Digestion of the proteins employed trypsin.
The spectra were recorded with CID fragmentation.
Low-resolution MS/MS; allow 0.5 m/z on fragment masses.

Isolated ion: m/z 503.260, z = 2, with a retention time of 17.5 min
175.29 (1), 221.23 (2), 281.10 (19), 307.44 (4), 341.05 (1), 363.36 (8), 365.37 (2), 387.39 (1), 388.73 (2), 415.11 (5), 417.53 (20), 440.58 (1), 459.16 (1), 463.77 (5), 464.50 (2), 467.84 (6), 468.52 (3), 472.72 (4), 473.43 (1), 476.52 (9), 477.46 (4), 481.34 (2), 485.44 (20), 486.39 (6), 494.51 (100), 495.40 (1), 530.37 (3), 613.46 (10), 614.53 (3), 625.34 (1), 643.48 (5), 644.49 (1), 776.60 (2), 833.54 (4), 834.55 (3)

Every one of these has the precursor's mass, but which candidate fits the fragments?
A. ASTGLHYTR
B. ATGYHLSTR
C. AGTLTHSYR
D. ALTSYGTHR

Candidate B.

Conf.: confident, 99%
Peak identities:
* 175.29 = y1
* 307.44 = y5 2+
* 363.36 = y3
* 388.73 = y6 2+
* 417.53 = y7 2+
* 467.84 = y8 2+
* 476.52 = y4
* 477.46 = y4 M+1
* 494.51 = precursor-H2O 2+
* 530.37 = b5
* 613.46 = y5
* 614.53 = y5 M+1
* 643.48 = b6
* 644.49 = b6 M+1
* 833.54 = y7
* 834.55 = y7 M+1